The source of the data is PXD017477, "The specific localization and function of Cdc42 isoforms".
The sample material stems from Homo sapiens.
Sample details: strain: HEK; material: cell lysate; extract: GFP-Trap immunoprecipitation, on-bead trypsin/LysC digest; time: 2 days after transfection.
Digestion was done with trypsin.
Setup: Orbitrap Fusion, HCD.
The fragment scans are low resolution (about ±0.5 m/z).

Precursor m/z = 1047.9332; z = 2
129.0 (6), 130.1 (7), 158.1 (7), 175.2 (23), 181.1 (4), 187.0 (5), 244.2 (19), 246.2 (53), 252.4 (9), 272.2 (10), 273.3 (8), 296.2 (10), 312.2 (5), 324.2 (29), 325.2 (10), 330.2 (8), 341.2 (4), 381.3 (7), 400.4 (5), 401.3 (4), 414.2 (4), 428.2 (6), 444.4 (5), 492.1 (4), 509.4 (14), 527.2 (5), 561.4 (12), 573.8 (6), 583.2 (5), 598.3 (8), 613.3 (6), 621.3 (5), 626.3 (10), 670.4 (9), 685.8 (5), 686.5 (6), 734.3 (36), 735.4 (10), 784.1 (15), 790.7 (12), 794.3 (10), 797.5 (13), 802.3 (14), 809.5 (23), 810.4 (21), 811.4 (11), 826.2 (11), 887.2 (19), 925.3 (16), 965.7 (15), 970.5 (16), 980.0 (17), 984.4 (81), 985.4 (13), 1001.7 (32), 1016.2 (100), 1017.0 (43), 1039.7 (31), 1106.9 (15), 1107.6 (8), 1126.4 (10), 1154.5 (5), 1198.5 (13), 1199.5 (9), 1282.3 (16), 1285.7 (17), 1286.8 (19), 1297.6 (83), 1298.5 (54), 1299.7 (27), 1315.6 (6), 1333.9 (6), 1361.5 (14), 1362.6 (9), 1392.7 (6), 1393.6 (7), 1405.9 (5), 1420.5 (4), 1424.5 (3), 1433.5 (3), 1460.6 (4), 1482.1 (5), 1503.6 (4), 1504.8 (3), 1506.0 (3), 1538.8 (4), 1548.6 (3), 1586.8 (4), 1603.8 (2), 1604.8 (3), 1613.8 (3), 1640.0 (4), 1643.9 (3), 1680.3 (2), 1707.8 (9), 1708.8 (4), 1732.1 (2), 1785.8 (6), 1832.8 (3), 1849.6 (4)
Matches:
1. HWGAGWDGGHHYPEM[+15.9949]DAR [fairly high, 90%]
2. HWGAGWDGGHHYP[+15.9949]EMDAR [very low, 10%]
Mods: oxidation on M15
Theoretical neutral mass: 2093.8551 Da
Matched intensity: 24%
Bonds covered: 8 of 17
Source protein: Cdc42 effector protein 1 (CDC42EP1, Q00587)
Location: 320-337
Observed mass: 2093.852 Da
Order taken from the database: H1-W2, A4-G5, W6-D7, G8-H11, P13-D16
Fragment matches for the leading candidate: y1-NH3 (158.1); y1 (175.2); y2 (246.2); a2 (296.2); b2 (324.2); b3 (381.3); b5 (509.4); y6 (734.3); y6 13C (735.4); b14^2 or y13^2 (794.3); b7 (810.4); b7 13C (811.4); y17-H2O^2 (970.5); y9-NH3 (1154.5); b11 (1198.5); b11 13C (1199.5); y11 (1285.7); b12 (1361.5); b12 13C (1362.6); y13 (1586.8); b16-NH3 (1832.8)